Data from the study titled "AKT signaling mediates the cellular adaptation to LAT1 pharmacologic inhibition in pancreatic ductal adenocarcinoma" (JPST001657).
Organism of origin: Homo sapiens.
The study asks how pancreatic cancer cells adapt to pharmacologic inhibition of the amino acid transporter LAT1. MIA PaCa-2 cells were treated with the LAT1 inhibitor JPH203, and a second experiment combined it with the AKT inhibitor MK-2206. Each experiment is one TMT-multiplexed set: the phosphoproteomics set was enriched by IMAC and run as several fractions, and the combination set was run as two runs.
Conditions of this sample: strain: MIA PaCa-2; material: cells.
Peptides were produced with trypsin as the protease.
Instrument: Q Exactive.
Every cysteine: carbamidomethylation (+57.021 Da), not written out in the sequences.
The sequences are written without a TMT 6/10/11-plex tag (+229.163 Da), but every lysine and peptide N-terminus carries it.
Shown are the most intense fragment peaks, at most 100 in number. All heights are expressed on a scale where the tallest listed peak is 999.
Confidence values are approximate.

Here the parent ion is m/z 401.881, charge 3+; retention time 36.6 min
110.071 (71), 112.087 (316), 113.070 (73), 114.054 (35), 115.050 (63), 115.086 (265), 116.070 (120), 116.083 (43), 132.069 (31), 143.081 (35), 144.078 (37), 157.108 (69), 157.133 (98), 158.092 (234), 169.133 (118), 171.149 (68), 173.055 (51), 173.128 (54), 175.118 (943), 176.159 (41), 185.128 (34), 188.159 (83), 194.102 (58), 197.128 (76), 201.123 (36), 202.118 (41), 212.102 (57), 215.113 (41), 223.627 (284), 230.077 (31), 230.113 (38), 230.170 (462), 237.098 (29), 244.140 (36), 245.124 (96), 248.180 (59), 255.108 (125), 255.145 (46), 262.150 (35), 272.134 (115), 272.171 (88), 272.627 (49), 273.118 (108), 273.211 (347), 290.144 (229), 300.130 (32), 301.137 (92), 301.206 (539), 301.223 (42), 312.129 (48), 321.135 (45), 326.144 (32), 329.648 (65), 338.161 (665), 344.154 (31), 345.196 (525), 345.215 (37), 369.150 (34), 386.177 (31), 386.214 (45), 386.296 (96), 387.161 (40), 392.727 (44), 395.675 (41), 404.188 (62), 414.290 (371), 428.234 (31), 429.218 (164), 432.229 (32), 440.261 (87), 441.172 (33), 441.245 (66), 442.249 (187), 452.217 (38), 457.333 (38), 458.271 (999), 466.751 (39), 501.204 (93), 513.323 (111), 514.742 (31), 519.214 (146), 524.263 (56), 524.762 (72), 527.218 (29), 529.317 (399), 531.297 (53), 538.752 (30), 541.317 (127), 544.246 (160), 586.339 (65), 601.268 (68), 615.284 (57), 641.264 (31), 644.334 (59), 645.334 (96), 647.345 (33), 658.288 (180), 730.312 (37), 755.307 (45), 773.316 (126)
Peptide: ALDGGDRDR, high, 99%
Mods: only the fixed ones
From protein: Splicing factor, arginine/serine-rich 19 (SCAF1, Q9H7N4)
Observed mass: 1202.621 Da
Order taken from the database: G5-D6
Fragment matches: y1 175.12 | y6 2+ 338.16 | b1 301.21 | cleaved tag 230.17 | b3 529.32 | b2 414.29 | a1 273.21 | Imm-R-NH3 112.09 | y3 2+ 223.63 | y1-NH3 158.09 | y2 290.14 | y6-NH3 658.29 | y3-NH3 429.22 | y4-NH3 544.25 | y7-NH3 773.32 | y2-H2O 272.13 | y2-NH3 273.12 | a2 386.30 | y5-NH3 2+ 301.14 | y1-H2O 157.11 | y5-NH3 601.27 | y6-NH3 2+ 329.65 | b4 586.34 | internal GG 115.05 | internal DG 173.06 | y4-NH3 2+ 272.63 | y7 2+ 395.68 | y3-NH3 2+ 215.11 | y7-NH3 2+ 387.16 | y8 2+ 452.22 | internal GGDR 386.18 | y3-H2O 428.23 | internal DGG 230.08